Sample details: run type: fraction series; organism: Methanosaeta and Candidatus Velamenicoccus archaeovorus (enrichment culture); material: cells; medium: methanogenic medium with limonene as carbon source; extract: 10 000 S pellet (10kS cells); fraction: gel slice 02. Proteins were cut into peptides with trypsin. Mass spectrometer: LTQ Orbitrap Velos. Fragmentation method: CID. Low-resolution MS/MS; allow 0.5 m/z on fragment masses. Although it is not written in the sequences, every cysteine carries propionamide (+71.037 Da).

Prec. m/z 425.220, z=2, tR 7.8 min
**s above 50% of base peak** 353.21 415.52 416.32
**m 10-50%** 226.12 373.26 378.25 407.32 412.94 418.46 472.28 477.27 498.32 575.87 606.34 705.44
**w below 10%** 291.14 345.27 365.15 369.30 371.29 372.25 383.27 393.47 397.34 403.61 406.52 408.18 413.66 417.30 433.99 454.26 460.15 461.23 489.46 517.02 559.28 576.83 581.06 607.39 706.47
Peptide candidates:
1. GSVEVSGSK | 0.99
PTMs: none; Calculated monoisotopic mass: 848.4240 Da; Matched intensity: 59%; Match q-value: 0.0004; Measured neutral mass: 848.425 Da; Residues whose order the peaks leave open: G1-S2, G7-K9
Assignments: prec-18(2+) (416.32), y7(2+) (353.21), y6 (606.34), y5 (477.27), y7 (705.44), y4 (378.25), b3-18 (226.12), b4 (373.26), b5 (472.28), y6 M+1 (607.39), y3 (291.14), b6 (559.28), b5-18 (454.26), y7 M+1 (706.47)